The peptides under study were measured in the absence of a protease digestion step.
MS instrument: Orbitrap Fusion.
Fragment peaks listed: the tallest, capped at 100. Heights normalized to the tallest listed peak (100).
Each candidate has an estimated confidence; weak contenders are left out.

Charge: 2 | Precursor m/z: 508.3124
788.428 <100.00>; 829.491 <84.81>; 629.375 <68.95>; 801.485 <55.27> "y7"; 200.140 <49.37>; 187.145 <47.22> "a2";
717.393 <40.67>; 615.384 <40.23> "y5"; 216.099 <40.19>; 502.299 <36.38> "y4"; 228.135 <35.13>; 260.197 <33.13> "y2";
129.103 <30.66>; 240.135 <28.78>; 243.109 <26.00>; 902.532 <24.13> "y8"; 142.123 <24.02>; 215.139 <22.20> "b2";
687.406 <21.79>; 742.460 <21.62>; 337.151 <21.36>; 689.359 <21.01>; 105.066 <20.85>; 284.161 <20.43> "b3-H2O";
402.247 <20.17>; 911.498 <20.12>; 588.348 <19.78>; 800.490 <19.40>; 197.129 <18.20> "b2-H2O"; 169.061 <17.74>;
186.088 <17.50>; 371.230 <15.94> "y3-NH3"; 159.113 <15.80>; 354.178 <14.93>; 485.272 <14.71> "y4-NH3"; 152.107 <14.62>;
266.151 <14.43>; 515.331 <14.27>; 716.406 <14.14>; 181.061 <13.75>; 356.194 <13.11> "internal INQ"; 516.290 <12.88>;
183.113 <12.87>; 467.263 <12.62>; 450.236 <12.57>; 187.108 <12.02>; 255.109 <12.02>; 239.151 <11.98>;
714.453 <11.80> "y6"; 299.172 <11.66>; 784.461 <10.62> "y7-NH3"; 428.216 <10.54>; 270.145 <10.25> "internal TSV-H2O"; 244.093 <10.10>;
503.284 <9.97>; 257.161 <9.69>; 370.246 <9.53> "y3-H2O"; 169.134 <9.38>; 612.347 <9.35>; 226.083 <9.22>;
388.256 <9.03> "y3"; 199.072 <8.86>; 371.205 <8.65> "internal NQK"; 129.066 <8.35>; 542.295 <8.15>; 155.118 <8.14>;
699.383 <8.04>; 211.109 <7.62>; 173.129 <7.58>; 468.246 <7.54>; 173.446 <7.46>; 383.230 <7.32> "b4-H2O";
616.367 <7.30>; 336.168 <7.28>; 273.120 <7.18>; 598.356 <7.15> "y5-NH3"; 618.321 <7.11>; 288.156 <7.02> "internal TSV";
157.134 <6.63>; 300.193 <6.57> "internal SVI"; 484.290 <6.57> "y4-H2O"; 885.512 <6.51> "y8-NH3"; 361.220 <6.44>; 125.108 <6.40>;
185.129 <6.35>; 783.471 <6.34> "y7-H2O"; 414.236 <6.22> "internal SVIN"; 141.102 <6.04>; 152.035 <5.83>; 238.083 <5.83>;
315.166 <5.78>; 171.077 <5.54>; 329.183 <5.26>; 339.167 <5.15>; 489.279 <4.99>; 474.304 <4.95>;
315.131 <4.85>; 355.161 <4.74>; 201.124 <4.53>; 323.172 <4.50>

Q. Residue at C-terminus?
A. L/I (leucine or isoleucine).

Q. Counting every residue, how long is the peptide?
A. It has 9 residues.

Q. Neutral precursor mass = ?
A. Mass (neutral) 1014.610 Da, computed as (m/z − 1.00728) × 2.

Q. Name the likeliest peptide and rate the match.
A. LTSVINQKL
Confidence in the match: very strong, 99%
Probably co-isolated: SQIALNEKL (2+), giving b2 216.099, b3 329.183, y4 503.284, y5 616.367, y6 687.406, y7 800.490